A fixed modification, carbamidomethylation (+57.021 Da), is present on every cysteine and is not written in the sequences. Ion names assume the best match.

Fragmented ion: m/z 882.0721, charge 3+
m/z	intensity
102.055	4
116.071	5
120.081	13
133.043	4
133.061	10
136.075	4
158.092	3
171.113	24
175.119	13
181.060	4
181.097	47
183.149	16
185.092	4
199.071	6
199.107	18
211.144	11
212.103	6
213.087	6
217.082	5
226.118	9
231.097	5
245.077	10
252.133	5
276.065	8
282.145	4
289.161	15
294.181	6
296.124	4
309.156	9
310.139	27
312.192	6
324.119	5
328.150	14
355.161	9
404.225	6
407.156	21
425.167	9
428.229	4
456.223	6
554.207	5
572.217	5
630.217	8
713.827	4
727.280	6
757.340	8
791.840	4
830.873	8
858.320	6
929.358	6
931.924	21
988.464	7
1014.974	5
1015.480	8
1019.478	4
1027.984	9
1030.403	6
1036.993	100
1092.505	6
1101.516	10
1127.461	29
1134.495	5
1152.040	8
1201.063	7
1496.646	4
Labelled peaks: a1 102.06, imm(F) 120.08, imm(C(cam)) 133.04, y1-NH3 158.09, y1 175.12, a2 217.08, b2 245.08, int. PLT-H2O 294.18, int. PTE-H2O 310.14, int. PLT 312.19, b3-H2O 324.12, int. PTE 328.15, y4 404.23, b4-H2O 425.17, b5-H2O 554.21, b5 572.22, y13 2+ 713.83, y14 2+ 757.34, y15 2+ 830.87, y17 2+ 931.92, y18 2+ 988.46, y19-H2O 2+ 1027.98, y19 2+ 1036.99, y20-H2O 2+ 1092.51, y20 2+ 1101.52, y11-NH3 1134.50, y21 2+ 1152.04, y14-NH3 1496.65
Sequences that fit:
1) EDPTEPLTTFSQFGSCGRTETAGR (fairly high, 90%)
Modified residues: only the fixed ones
Error: +2.8 ppm
From protein: Factor VII-activating protease (HABP2, A0A5F5PJC3)
Residues: 245-268
Taxon: Equus caballus
Precursor neutral mass: 2643.194 Da
Residues the ladder does not order: E1-D2, Q12-E20, T21-G23

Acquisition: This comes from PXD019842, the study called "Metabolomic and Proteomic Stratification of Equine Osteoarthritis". The sample was taken from Equus caballus. The sample: material: synovial fluid; extract: ProteoMiner depleted. Proteolysis was carried out with trypsin. Source instrument: Q Exactive.